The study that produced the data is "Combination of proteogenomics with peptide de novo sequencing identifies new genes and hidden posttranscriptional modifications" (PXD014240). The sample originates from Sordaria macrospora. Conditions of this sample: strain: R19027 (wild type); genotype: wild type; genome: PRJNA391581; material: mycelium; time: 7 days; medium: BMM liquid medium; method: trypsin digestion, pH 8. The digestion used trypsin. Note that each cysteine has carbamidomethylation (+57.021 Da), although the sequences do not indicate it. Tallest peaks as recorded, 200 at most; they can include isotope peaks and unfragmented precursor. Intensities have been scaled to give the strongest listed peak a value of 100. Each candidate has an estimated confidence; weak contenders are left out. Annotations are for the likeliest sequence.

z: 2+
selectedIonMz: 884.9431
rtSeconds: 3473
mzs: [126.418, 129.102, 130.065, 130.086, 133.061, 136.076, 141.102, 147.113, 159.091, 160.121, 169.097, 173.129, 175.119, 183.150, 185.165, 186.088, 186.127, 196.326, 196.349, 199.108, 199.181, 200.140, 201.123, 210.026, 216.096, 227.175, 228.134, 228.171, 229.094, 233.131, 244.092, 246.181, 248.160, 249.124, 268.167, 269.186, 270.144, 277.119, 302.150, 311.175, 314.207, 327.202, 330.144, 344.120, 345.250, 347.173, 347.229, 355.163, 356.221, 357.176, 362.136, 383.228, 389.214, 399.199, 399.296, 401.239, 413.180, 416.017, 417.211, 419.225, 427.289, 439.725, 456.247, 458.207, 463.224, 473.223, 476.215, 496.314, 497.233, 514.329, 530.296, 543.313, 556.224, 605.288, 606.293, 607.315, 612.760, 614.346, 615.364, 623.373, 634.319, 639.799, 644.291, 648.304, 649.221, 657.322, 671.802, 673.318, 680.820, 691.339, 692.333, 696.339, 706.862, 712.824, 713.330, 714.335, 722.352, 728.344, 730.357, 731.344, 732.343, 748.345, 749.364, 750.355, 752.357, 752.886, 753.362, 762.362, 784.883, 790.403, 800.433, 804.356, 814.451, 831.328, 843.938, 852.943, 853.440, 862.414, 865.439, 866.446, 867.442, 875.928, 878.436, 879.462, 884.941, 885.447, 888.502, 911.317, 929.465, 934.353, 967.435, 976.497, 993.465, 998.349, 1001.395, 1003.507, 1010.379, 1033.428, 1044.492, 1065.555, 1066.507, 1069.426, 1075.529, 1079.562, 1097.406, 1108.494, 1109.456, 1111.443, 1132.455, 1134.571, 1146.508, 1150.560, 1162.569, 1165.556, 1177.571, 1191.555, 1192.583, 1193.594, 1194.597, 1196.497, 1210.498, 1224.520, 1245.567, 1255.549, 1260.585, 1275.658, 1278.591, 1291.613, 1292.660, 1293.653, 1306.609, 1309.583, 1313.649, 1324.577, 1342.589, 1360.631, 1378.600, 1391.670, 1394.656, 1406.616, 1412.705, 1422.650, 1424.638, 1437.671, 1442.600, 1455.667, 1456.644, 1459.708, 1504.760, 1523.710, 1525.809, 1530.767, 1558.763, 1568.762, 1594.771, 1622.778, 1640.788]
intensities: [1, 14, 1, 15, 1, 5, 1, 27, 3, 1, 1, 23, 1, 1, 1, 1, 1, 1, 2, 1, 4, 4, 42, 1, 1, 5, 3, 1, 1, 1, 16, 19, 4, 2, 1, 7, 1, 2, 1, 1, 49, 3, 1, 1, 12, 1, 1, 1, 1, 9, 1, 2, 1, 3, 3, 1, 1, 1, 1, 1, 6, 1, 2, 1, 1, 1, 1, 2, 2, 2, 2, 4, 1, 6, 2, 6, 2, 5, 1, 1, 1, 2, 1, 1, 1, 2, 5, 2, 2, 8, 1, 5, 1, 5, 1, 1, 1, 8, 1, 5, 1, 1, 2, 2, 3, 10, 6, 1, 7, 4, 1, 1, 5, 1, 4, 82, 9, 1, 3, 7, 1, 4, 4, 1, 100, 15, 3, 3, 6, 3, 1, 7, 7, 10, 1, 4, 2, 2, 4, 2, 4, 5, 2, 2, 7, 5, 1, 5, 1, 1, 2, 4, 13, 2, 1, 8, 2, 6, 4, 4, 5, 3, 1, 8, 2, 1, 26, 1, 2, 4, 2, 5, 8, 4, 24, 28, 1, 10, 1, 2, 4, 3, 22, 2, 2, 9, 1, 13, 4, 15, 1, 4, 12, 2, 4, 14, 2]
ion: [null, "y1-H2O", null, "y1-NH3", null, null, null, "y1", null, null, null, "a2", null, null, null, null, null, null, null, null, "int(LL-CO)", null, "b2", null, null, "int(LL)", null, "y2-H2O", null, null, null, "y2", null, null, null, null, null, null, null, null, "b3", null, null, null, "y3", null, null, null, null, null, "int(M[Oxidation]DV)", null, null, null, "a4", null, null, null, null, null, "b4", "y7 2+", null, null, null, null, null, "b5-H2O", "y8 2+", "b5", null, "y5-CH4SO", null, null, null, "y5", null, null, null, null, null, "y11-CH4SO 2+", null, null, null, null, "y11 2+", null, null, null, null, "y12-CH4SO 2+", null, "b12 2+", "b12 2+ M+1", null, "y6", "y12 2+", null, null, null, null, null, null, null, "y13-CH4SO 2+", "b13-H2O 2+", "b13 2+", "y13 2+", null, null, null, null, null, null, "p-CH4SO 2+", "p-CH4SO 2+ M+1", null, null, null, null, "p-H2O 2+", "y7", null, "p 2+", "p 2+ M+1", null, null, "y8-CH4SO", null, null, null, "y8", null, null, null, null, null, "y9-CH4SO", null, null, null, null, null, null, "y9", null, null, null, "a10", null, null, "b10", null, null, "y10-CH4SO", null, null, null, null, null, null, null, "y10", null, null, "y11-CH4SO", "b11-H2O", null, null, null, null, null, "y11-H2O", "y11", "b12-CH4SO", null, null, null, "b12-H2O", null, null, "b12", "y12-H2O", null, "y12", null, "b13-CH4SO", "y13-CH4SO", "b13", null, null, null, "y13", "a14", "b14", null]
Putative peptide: SLLLSFDDRDM[Oxidation]DVVK, secure
Modified residues: oxidation on M11
Formula: C76H125N19O27S
Matched intensity: 67%
Bond coverage: 12 of 14
Protein: eIF-2-alpha kinase activator GCN1 (SMACR_07644, A0A8S8ZWV6)
Protein positions: 2191-2205
Species: Sordaria macrospora
Observed mass: 1767.872 Da
Residues whose order the peaks leave open: S1-L2, M11-D12
Likely interfering peptide: DQIVYFDHGAYLVTK (2+), giving b2 244.092, y2 248.160, y3 347.229, b3 357.176, b4 456.247, y5 623.373, b11 1309.583, y11 1313.649, y13 1525.809